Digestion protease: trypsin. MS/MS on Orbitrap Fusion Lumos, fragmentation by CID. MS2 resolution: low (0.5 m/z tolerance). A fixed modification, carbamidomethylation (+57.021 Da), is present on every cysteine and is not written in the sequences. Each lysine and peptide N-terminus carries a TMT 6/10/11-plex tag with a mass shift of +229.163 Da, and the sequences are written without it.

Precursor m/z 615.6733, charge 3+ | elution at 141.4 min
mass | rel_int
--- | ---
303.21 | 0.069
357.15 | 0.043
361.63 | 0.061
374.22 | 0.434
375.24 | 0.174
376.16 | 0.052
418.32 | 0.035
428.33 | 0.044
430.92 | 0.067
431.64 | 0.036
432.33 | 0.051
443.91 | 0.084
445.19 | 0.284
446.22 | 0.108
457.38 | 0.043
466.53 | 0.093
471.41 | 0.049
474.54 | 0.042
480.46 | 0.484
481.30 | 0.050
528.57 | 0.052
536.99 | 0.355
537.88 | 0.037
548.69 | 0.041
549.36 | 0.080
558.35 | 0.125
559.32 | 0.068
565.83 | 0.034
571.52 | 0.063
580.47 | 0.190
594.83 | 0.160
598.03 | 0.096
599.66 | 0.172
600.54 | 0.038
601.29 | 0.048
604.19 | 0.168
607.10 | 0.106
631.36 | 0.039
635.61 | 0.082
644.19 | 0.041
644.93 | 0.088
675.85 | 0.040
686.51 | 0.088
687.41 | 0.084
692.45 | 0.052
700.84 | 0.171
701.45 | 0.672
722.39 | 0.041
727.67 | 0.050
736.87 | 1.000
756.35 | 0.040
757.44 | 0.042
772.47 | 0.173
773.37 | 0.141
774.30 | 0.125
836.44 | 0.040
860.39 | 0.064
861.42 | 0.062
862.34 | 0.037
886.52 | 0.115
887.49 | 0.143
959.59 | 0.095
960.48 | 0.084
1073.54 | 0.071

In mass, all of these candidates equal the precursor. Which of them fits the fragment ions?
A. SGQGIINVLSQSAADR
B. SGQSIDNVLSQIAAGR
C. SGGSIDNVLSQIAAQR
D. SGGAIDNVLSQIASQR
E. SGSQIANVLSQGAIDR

(C)
A count of matched b and y ions gives 6 for A, 4 for B, 13 for C, 5 for D and 7 for E.

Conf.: 0.99
Identified fragments:
mz,ion
303.21,y2
357.15,y3-NH3
374.22,y3 or b2
443.91,y8++
445.19,y4
446.22,y4 13C
480.46,b8++
536.99,b9++
558.35,y5
580.47,b10++
631.36,b5
635.61,b11-H2O++
686.51,y6
700.84,b12++
736.87,y14++ or b13++
860.39,b7
886.52,y8
959.59,b8